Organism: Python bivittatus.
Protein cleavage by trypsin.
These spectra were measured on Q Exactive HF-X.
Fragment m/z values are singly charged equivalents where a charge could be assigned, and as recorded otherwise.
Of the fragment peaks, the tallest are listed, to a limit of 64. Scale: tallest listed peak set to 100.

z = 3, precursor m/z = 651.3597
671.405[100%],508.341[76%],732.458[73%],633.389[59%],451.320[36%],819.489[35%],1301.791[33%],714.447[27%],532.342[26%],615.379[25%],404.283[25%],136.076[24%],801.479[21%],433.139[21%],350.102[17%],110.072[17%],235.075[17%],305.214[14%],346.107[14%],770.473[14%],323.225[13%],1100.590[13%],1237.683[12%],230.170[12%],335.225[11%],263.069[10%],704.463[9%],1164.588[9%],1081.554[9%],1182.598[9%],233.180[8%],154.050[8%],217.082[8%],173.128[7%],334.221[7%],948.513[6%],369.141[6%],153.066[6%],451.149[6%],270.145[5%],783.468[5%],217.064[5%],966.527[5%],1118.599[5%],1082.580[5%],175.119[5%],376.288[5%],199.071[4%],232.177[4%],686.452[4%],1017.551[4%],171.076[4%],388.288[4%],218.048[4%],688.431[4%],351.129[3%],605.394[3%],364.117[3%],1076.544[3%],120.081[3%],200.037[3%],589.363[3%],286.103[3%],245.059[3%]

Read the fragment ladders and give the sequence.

Taking the precursor at m/z 651.3597 with its charge of 3+, we get a neutral mass of 1951.057 Da.

In the y series, reading runs from the C-terminus and begins at water plus a proton (19.018):
y1 451.320: +432.302 = K(+304.21)
y2 508.341: +57.021 = G
y3 671.405: +163.064 = Y
y4 770.473: +99.068 = V
Subtracting the last y ion from MH+: 1181.59 = an unread stretch

b ladder as read from the N-terminus, with a proton (1.007) as the base:
b1 404.283: +403.276 = V with the terminal +304.21
b2 532.342: +128.059 = Q
b3 633.389: +101.047 = T
b4 732.458: +99.069 = V
b5 819.489: +87.031 = S
b6 966.527: +147.038 = M(+15.99)
b7 1081.554: +115.027 = D
b8 1182.598: +101.044 = T

The matched peptide reads (tmtpro)-VQTVSM(ox)DTVYGK(tmtpro) and has a calculated mass of 1951.058 Da.

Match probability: 99%
Marked peaks: 451.320 = y1, 508.341 = y2, 671.405 = y3, 770.473 = y4, 404.283 = b1, 532.342 = b2, 633.389 = b3, 732.458 = b4, 819.489 = b5, 966.527 = b6, 1081.554 = b7, 1182.598 = b8, 615.379 = b3-H2O, 714.447 = b4-H2O, 801.479 = b5-H2O, 948.513 = b6-H2O, 1017.551 = b7-CH4SO, 1118.599 = b8-CH4SO, 1164.588 = b8-H2O, 376.288 = a1, 605.394 = a3, 704.463 = a4, 199.071 = DT-H2O internal, 217.064 = SM(ox)-H2O internal, 217.082 = DT internal, 235.075 = SM(ox) internal, 263.069 = M(ox)D internal, 346.107 = M(ox)DT-H2O internal, 350.102 = SM(ox)D internal, 364.117 = M(ox)DT internal, 451.149 = SM(ox)DT internal, 136.076 = imm. Y, 305.214 = intact tag